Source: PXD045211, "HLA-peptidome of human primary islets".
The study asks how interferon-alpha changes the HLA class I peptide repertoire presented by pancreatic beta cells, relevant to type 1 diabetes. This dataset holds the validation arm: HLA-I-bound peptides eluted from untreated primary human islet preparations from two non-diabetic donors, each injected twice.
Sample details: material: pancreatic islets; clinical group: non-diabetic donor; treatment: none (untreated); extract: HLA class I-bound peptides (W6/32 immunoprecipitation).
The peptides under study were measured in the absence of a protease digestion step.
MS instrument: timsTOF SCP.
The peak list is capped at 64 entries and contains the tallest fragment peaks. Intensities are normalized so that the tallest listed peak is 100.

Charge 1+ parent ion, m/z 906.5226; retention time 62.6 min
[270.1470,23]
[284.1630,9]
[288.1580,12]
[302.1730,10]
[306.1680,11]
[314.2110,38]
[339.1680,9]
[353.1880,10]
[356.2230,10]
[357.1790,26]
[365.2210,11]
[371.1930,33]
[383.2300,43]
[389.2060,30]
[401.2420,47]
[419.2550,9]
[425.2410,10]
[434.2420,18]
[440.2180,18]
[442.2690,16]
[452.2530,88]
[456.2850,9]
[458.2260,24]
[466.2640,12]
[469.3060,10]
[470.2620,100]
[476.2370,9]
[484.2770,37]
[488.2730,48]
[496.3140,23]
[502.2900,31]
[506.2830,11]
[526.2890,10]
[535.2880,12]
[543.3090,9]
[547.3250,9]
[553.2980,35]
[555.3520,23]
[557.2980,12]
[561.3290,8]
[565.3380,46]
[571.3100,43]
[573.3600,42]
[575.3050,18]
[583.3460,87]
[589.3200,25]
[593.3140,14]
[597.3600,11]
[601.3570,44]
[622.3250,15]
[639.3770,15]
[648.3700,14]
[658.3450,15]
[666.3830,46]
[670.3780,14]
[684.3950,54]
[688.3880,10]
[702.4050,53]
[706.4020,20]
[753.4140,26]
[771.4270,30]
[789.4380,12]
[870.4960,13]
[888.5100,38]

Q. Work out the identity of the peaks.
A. y3 = 306.1680; y4 = 419.2550; y5 = 506.2830; y6 = 593.3140; y7 = 706.4020; b3 = 314.2110; b4 = 401.2420; b5 = 488.2730; b6 = 601.3570; b7 = 702.4050; b8 = 789.4380; y3-18 = 288.1580; y6-18 = 575.3050; y7-18 = 688.3880; b4-18 = 383.2300; b5-18 = 470.2620; b6-18 = 583.3460; b7-18 = 684.3950; b8-18 = 771.4270; a6 = 573.3600; precursor-18 = 888.5100; SLT-18 internal = 284.1630; SLT internal = 302.1730; SSLT internal = 389.2060

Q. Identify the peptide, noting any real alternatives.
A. SILSSLTSV
How sure: 99%
Competing matches: none found